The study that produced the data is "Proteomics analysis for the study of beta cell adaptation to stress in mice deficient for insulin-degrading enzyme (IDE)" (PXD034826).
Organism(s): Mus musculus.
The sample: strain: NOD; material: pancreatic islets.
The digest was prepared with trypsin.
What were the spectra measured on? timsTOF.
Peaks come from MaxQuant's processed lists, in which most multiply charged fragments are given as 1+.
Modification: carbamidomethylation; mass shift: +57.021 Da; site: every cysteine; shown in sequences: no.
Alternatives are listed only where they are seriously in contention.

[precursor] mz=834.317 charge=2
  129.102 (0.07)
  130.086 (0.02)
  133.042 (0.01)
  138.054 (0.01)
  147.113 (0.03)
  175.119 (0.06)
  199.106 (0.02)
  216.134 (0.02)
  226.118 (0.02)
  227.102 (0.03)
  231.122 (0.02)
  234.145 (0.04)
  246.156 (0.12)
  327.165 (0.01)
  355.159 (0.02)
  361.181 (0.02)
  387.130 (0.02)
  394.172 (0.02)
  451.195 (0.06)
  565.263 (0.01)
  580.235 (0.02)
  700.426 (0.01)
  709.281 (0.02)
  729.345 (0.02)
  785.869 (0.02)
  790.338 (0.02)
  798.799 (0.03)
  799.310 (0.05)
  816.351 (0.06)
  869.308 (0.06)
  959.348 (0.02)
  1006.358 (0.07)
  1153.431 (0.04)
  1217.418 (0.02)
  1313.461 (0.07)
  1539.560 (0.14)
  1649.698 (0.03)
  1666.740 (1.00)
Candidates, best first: {"AGPECFHCEEGCSK": "99%"}
Molecular formula: C66H98N20O25S3
Explained intensity: 37%
Observed mass: 1666.619 Da
Annotation: 129.102 -> y1-H2O | 130.086 -> y1-NH3 | 133.042 -> imm. C(cam) | 147.113 -> y1 | 216.134 -> y2-H2O | 226.118 -> b3 | 234.145 -> y2 | 327.165 -> a4 | 355.159 -> b4 | 387.130 -> int. PEC | 394.172 -> y3 | 451.195 -> y4 | 580.235 -> y5 | 709.281 -> y6 | 798.799 -> y13++ | 799.310 -> b7 | 869.308 -> y7 | 959.348 -> b8 | 1006.358 -> y8 | 1153.431 -> y9 | 1217.418 -> b10 | 1313.461 -> y10 | 1539.560 -> y12